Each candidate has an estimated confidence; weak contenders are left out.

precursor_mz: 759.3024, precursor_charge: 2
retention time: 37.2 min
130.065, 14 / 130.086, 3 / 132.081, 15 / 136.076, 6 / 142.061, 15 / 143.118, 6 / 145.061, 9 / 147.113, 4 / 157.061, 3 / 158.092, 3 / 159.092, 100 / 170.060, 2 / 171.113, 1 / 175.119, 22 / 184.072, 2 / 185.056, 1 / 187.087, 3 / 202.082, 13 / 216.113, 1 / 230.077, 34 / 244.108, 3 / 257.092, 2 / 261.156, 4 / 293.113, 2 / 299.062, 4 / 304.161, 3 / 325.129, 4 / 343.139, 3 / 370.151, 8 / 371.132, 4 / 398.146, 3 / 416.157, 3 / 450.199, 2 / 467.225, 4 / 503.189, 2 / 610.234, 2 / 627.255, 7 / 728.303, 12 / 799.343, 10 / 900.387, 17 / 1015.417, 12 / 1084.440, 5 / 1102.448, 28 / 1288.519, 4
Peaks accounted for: y1 175.119; y2 304.161; y3 467.225; y4 627.255; y5 728.303; y6 799.343; y7 900.387; y8 1015.417; y9 1102.448; y10 1288.519; b2 230.077; b3 416.157; b4 503.189; y1-NH3 158.092; y3-NH3 450.199; y4-NH3 610.234; y9-H2O 1084.440; b3-H2O 398.146; a1 145.061; a2 202.082; internal-GW-CO 216.113; internal-GW 244.108; internal-YE 293.113; imm Y 136.076; imm W 159.092
Match: [Carbamidomethyl]-DGWSDTATC[Carbamidomethyl]YER - 0.70
Precursor neutral mass: 1516.590 Da

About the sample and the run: The sample was prepared from Equus caballus. Recorded for this sample: material: synovial fluid; health: osteoarthritis; extract: ProteoMiner low-abundance protein enrichment, on-bead tryptic digest. Protease: trypsin. Instrument = Q Exactive.